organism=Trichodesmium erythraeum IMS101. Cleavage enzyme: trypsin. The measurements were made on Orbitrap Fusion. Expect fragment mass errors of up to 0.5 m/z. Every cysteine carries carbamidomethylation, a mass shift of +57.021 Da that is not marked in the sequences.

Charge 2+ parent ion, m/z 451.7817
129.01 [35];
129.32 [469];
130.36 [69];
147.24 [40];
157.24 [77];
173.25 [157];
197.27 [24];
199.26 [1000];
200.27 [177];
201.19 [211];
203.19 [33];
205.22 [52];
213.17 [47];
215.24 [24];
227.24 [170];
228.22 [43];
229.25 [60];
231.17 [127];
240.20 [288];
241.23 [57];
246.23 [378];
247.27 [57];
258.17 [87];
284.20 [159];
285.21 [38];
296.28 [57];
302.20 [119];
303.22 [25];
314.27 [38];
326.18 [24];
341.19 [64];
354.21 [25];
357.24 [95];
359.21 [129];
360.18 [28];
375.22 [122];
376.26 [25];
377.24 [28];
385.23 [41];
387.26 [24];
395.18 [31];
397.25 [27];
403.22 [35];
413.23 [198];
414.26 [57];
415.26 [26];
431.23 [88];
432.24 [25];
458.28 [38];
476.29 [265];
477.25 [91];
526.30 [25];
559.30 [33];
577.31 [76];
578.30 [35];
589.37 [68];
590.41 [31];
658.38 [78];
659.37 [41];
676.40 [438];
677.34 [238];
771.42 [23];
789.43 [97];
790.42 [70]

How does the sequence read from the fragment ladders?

The precursor sits at m/z 451.7817 with charge 2+, so the neutral mass is 901.549 Da.

Take water plus a proton (19.018) as the start and read the y series from the C-terminus:
y2 246.23: +227.21 = maybe A + R, or K/Q + V, or L/I + N; order not shown
y3 375.22: +128.99 = E
y4 476.29: +101.07 = T
y5 589.37: +113.08 = L/I
y6 676.40: +87.03 = S
y7 789.43: +113.03 = L/I
Difference between MH+ and the last y ion: 113.13 = L/I

In the b series, reading runs from the N-terminus and begins at a proton (1.007):
b2 227.24: +226.23 = maybe E + P, or L/I + L/I; order not shown
b3 314.27: +87.03 = S

What the steps support is LLSLTE(227.21 Da); they leave the rest open. L is written for L/I.

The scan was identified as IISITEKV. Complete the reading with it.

227.21: KV, 227.163 by calculation
Whole peptide: calculated 901.548 Da, measured 901.549.

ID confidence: almost certain, 99%
Ion assignments:
199.26,a(2)+
227.24,b(2)+
229.25,y(2)-NH3+
246.23,y(2)+
296.28,b(3)-H2O+
314.27,b(3)+
357.24,y(3)-H2O+
375.22,y(3)+
376.26,y(3)+ isotope
458.28,y(4)-H2O+
476.29,y(4)+
477.25,y(4)+ isotope
589.37,y(5)+
590.41,y(5)+ isotope
658.38,y(6)-H2O+
676.40,y(6)+
677.34,y(6)+ isotope
771.42,y(7)-H2O+
789.43,y(7)+